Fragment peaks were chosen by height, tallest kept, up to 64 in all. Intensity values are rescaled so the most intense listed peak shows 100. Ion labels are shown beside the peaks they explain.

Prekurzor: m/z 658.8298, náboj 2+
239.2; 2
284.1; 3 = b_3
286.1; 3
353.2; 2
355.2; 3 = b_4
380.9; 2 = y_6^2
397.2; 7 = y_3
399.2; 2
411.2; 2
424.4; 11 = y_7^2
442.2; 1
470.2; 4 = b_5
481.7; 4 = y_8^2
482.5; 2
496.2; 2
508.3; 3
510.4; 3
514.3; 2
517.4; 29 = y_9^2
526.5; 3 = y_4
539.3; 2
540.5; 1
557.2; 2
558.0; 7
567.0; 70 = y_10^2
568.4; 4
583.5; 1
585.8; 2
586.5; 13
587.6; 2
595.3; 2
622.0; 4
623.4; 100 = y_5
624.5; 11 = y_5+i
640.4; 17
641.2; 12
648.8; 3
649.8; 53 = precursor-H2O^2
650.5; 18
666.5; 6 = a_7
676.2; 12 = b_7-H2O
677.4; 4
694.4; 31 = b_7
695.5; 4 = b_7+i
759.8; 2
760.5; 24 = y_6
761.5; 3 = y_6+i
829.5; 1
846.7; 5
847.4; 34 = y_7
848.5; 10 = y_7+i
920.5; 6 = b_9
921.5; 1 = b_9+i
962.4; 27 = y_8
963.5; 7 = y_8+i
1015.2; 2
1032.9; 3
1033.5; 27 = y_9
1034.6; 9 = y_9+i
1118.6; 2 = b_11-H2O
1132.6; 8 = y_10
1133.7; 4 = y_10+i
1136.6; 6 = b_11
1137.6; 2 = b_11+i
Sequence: ALVADSHPESER[Label:13C(6)]
Conf.: secure, 99%
Mods: a heavy SILAC label on R12
Calculated mass: 1315.6464 Da
Precursor error: -1.0 ppm
Intensity explained: 80%
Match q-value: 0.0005
Protein: Spectrin beta chain, non-erythrocytic 1 (Sptbn1, Q62261)
Organism: Mus musculus
Precursor neutral mass: 1315.645 Da

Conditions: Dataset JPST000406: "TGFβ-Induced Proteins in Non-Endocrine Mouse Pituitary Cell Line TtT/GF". Sampled organism(s): Mus musculus. Sample conditions: strain: TtT/GF; material: cultured cells; silac mix: vehicle (light) and SB431542 TGFβ receptor I inhibitor (heavy); fraction: fraction 5. Proteins were proteolysed with trypsin. Instrument = LTQ Orbitrap. Fragments were measured at unit resolution, so match them within 0.5 m/z.